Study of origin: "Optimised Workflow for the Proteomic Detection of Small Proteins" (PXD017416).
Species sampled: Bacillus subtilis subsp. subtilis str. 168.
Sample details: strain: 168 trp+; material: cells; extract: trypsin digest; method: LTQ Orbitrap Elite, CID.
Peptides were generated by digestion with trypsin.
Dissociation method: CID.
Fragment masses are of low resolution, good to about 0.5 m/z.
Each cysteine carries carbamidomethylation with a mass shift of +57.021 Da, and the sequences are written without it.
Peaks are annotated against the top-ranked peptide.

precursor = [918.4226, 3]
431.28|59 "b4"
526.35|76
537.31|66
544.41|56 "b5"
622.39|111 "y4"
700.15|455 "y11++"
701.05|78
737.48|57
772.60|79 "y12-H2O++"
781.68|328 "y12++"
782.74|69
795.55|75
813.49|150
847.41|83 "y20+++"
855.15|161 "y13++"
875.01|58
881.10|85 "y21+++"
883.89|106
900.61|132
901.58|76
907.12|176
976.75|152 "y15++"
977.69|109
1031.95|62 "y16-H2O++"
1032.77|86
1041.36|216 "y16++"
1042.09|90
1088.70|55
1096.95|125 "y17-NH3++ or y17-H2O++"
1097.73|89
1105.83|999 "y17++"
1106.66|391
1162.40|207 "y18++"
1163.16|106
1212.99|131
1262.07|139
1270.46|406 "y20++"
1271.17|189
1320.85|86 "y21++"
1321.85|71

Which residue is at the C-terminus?
Arginine, symbol R.

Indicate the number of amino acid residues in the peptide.
It contains 22 residues.

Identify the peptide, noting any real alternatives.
{"ITDTIEENEFYPNHEAIDFYHR": "99%"}